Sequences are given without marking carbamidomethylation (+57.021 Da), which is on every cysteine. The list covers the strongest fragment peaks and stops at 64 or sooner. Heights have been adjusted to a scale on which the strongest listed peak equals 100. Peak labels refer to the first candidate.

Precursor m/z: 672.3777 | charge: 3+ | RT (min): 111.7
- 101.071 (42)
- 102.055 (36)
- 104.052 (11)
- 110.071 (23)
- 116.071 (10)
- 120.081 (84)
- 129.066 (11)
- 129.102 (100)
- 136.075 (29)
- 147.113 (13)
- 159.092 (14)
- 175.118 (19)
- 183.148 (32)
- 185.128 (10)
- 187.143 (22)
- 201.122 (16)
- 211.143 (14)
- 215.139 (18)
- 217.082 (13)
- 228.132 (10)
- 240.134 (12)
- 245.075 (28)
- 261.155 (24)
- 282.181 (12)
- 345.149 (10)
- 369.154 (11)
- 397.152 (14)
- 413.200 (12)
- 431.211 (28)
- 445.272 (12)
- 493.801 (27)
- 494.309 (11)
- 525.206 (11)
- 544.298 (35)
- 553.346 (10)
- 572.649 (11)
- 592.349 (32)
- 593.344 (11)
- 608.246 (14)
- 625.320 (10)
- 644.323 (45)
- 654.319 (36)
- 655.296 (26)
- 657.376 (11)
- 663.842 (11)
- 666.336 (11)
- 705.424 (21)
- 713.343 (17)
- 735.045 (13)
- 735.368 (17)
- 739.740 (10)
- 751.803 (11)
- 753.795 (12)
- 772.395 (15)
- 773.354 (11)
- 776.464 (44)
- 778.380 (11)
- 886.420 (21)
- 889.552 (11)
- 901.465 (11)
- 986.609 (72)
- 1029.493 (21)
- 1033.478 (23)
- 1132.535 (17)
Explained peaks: 101.071 is imm Q | 102.055 is imm E | 120.081 is imm F | 129.102 is y1-H2O | 147.113 is y1 | 187.143 is a2 | 215.139 is b2 | 261.155 is y2 | 282.181 is int(PLA) | 413.200 is b4-H2O | 431.211 is b4 | 445.272 is y4 | 493.801 is y9++ | 544.298 is b5 | 592.349 is y5 | 657.376 is b6 | 705.424 is y6 | 772.395 is b7 | 776.464 is y7 | 889.552 is y8 | 901.465 is b8 | 986.609 is y9 | 1029.493 is b9
Best candidate: ITDTLIDEQPLAIFAINK 99%
PTMs: none; Formula: C92H151N21O29; Error: +6.3 ppm; Backbone bonds with an ion: 14 of 17; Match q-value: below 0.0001

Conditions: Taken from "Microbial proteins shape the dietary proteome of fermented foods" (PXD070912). Experimental condition: material: tempeh; extract: SDS lysate, S-Trap tryptic peptides. Protease used: trypsin. Fragmentation: HCD; instrument: Orbitrap Exploris 480.